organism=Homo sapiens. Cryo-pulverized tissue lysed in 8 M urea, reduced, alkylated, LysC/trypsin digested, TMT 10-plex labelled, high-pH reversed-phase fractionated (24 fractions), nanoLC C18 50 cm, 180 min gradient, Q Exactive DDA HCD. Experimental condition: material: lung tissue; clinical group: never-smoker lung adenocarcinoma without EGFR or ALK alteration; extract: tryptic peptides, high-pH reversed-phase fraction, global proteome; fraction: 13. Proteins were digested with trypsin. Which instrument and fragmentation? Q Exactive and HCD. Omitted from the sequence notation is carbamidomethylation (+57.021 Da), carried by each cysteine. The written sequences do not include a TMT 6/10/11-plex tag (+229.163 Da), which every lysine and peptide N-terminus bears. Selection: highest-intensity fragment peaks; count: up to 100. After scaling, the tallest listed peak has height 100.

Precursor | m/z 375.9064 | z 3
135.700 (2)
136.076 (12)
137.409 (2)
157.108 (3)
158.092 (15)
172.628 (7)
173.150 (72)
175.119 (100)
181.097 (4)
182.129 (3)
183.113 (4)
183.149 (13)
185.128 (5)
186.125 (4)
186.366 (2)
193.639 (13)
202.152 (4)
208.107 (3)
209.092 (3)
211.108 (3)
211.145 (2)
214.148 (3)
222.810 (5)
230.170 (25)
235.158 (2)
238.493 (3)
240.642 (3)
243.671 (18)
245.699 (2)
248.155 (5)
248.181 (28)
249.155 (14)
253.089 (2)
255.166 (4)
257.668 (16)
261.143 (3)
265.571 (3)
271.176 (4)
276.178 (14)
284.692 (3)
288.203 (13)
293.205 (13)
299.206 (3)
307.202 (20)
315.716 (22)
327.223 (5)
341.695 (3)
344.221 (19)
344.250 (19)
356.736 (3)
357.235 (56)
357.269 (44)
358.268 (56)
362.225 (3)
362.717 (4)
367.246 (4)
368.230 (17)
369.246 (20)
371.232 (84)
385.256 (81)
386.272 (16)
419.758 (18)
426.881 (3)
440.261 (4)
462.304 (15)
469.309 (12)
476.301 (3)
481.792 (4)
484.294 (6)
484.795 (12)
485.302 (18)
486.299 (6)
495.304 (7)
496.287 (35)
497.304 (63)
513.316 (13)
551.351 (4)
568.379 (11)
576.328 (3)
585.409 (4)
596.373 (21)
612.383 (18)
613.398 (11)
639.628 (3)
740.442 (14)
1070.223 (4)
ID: RQVQPLR 99%
Molecular formula: C46[13C]4H89N16[15N]O12
Precursor error: -0.7 ppm
Matched intensity: 52%
Bonds covered: 6 of 6
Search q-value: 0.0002
Measured neutral mass: 1124.697 Da
Residues the ladder does not order: none
Identified fragments: 157.108 y1-H2O | 158.092 y1-NH3 | 175.119 y1 | 183.149 PL-CO internal | 193.639 b1++ | 211.145 PL internal | 230.170 whole tag | 249.155 b2-NH3++ | 257.668 b2++ | 271.176 y2-NH3 | 288.203 y2 | 307.202 b3++ | 362.225 b4-H2O++ | 362.717 b4-NH3++ | 367.246 y3-H2O | 368.230 y3-NH3 | 371.232 b4++ | 385.256 y3 | 386.272 b1 | 419.758 b5++ | 476.301 b6++ | 495.304 y4-H2O | 496.287 y4-NH3 | 497.304 b2-NH3 | 513.316 y4 | 585.409 a3 | 596.373 b3-NH3 | 612.383 y5 | 613.398 b3 | 740.442 y6